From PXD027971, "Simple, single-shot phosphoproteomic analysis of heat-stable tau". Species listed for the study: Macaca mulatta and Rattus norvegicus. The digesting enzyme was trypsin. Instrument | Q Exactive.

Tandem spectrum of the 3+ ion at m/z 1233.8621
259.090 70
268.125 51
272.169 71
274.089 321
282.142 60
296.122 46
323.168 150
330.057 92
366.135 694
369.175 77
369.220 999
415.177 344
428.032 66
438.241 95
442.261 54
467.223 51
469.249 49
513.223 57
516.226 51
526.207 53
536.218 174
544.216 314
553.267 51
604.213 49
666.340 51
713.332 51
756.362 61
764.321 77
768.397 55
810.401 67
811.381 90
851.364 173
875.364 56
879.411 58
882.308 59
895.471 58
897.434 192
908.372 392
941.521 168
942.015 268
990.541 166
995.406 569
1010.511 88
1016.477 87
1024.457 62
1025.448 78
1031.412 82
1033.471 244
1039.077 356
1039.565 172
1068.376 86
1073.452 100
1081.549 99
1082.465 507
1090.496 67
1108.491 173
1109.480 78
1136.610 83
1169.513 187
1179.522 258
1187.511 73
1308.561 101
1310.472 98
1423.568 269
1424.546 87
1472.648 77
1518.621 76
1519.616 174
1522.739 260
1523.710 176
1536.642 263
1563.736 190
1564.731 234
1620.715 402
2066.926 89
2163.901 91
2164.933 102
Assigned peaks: 259.090 [internal-EE]; 272.169 [y2+]; 369.220 [y3+]; 415.177 [internal-PTTD]; 438.241 [y4-H3PO4+]; 513.223 [internal-PSQEA]; 536.218 [y4+]; 544.216 [internal-PTTDE]; 553.267 [y5-H3PO4+]; 666.340 [y6-H3PO4+]; 713.332 [y14-H3PO4++]; 764.321 [y6+]; 810.401 [y8-H3PO4+]; 851.364 [y7+]; 875.364 [y16++]; 882.308 [b9+]; 897.434 [y9-H3PO4+]; 908.372 [y8+]; 995.406 [y9+]; 1010.511 [y10-H3PO4+]; 1025.448 [y19-NH3++]; 1033.471 [y20-H3PO4++]; 1068.376 [b11+]; 1073.452 [y20-H2O++]; 1081.549 [y11-H3PO4+]; 1082.465 [y20++]; 1090.496 [y10-H2O+]; 1108.491 [y10+]; 1179.522 [y11+]; 1308.561 [y12+]; 1310.472 [b14+]; 1423.568 [b15+]; 1518.621 [b16-H2O+]; 1519.616 [b16-NH3+]; 1522.739 [y15-H3PO4+]; 1536.642 [b16+]; 1620.715 [y15+]; 2066.926 [y19+]; 2163.901 [y20+]
Ranked matches:
1. M(ox)SSASSGEEADAGNLLPTTDEPSQEALSGSLDS(ph)PPR	almost certain
Molecular formula: C146H236N41O67PS | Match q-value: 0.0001 | From protein: Phosphatase and actin regulator 3 (Phactr3, Q6RFY2) | Residues: 142-177 | Protein's organism: Rattus norvegicus | Observed mass: 3698.564 Da